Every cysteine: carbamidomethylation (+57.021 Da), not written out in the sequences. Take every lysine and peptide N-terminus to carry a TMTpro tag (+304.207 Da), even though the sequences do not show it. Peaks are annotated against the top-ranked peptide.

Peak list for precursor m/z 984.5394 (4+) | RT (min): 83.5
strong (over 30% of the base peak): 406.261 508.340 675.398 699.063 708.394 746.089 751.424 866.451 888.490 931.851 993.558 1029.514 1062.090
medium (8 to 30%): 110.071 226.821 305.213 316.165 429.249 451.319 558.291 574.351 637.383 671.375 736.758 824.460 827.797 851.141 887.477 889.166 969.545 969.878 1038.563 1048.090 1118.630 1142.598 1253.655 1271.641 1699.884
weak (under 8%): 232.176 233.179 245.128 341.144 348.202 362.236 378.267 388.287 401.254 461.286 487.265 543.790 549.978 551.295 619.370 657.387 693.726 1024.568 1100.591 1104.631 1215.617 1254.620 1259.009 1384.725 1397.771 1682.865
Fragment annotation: immonium H = 110.071; PF internal = 245.128; tag ion = 305.213; PFA internal = 316.165; PDQ internal = 341.144; PLH internal = 348.202; a1 = 378.267; b1 = 406.261; IPFA internal = 429.249; y1 = 451.319; PLHI internal = 461.286; y2 = 508.340; PFAIE internal = 558.291; b3 = 574.351; y3-18 = 619.370; y3 = 637.383; b4-18 = 657.387; PFAIEL internal = 671.375; b4 = 675.398; b14(3+) = 708.394; b15(3+) = 746.089; y4 = 751.424; b10(2+) = 824.460; b18(3+) = 851.141; y5 = 866.451; b6 = 887.477; b11(2+) = 888.490; b20(3+) = 931.851; b21(3+) = 969.545; b21(3+) iso1 = 969.878; b13(2+) = 993.558; y6 = 1029.514; b14(2+) = 1062.090; b15(2+) = 1118.630; y7 = 1142.598; b9 = 1215.617; y8-17 = 1254.620; y8 = 1271.641; y9 = 1384.725; y12-17 = 1682.865; y12 = 1699.884
Best hit: TPATPDQAEKQPLHIPFAIELYDNEGK
ID confidence: 0.99
Formula: C160[13C]21H283N37[15N]6O53
Share of listed intensity explained: 82%
Neutral mass: 3934.128 Da
Residues whose order the peaks leave open: P2-A3, P5-D6, Q7-E9, P12-L13, P16-A18

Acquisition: Digestion of the proteins employed trypsin. Source instrument: Orbitrap Fusion Lumos.